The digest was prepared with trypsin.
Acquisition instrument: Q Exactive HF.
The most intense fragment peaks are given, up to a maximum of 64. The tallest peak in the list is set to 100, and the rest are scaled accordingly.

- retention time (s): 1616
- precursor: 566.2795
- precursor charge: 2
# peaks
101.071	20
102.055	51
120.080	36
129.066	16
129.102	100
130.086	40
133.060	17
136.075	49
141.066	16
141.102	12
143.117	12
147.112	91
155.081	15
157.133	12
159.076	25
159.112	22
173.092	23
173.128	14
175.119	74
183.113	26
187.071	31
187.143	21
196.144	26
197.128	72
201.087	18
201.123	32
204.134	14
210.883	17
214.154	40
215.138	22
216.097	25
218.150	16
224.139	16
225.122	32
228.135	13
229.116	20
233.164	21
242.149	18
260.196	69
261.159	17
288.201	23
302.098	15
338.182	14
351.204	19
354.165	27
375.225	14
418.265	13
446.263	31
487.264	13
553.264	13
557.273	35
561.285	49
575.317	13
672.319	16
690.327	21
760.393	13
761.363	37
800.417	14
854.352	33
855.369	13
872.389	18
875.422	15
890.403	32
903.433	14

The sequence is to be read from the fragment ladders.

The precursor, m/z 566.2795 with charge state 2+, has neutral mass 1130.544 Da.

y ladder from the C-terminus, baseline water + proton = 19.018:
y1 147.112: +128.094 = K
y2 260.196: +113.084 = L/I
y3 375.225: +115.029 = D
y4 446.263: +71.038 = A
y5 561.285: +115.022 = a gap consistent with D
y6 690.327: +129.042 = E
y7 761.363: +71.036 = A
y8 890.403: +129.040 = E
Gap from the last y ion to MH+: 241.15 = tentatively L/I + Q, order unknown

From these steps alone: [241.15]EAE[115.022]ADLK. L is written for L/I.

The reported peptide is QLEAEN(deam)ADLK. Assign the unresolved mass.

Gap 241.15 -> QL (241.143)
Gap 115.022 -> N(deam) (115.027)
Its calculated mass is 1130.546 Da, and the precursor gives 1130.544.

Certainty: very strong
Fragment assignments: a1 (101.071), imm E (102.055), y1-H2O (129.102), y1-NH3 (130.086), y1 (147.112), a2 (214.154), b2-H2O (224.139), b2-NH3 (225.122), b2 (242.149), y2 (260.196), internal N(deam)AD (302.098), b3-NH3 (354.165), y3 (375.225), y4 (446.263), b5-H2O (553.264), precursor-H2O²⁺ (557.273), y5 (561.285), y6-H2O (672.319), y6 (690.327), y7 (761.363), b8-H2O (854.352), y8-H2O (872.389), y8 (890.403)